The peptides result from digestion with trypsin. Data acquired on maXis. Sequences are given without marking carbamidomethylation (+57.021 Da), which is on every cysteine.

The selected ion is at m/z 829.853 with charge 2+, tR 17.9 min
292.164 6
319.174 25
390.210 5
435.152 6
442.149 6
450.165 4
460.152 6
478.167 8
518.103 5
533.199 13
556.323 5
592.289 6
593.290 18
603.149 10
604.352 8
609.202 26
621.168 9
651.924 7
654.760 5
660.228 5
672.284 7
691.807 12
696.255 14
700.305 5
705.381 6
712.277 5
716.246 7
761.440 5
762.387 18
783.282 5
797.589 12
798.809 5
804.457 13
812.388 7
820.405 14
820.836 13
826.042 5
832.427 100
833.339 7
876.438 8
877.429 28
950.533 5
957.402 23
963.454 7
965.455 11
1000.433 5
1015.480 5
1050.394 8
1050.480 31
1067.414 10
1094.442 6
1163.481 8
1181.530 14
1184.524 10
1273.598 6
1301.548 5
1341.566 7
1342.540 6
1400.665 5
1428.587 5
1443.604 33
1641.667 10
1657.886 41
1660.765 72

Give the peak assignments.
1050.48 y10
609.20 b5
319.17 y3
762.39 y7
1181.53 y11
820.84 parent-H2O²⁺
1067.41 b10
876.44 y8
478.17 b4
1050.39 b10-NH3
1163.48 b11-NH3
1341.57 y12
963.45 y9
592.29 y5
705.38 y6
460.15 b4-H2O
450.17 a4

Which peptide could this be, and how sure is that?
TDTCMSSNGLLCSGR (firm, 99%)

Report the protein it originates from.
Integrin beta-3 (ITGB3, P05106), residues 590 to 604.

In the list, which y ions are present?
y3, y5, y6, y7, y8, y9, y10, y11 and y12.

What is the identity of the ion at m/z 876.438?
Assignment for m/z 876.438: y8, i.e. the last 8 residues (NGLLCSGR), charge 1+.

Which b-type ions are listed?
b4, b5 and b10.